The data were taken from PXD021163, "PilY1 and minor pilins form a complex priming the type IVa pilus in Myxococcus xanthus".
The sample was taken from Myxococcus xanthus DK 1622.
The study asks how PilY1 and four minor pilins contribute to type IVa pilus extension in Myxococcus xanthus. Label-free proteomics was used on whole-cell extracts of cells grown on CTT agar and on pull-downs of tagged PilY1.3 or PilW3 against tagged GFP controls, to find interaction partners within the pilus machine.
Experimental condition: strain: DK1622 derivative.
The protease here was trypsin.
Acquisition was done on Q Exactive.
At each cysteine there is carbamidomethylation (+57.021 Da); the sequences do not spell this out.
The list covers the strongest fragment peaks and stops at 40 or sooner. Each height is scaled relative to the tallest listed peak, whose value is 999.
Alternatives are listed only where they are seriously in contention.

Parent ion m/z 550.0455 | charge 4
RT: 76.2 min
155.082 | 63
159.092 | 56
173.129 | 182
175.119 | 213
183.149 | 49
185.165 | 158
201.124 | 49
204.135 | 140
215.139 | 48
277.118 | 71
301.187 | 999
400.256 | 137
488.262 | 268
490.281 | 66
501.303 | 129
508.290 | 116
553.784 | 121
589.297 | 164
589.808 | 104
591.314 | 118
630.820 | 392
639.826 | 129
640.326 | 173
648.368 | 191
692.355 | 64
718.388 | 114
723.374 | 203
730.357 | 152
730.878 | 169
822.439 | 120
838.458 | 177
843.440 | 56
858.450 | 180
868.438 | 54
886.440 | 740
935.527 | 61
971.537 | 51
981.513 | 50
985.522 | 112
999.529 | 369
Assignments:
204.135: y2
301.187: y3
400.256: y4
501.303: y5
648.368: y6
640.326: b5
838.458: b7
488.262: b8++
553.784: b9++
589.297: b10++
639.826: b11++
630.820: b11-H2O++
730.878: b13-H2O++
155.082: PG internal
173.129: TV-CO internal
201.124: TV internal
159.092: imm W
Ranked matches:
1) WRPEAVVHMATVTAFTVPGK (0.99)
Mods: none
Elemental formula: C101H157N27O26S
Precursor mass error: +0.7 ppm
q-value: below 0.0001
Protein: NAD-dependent epimerase/dehydratase domain-containing protein (MXAN_1595, Q1DBX6)
Residues: 62-81
Measured neutral mass: 2196.153 Da
Order taken from the database: W1-A5, V12-A14, G19-K20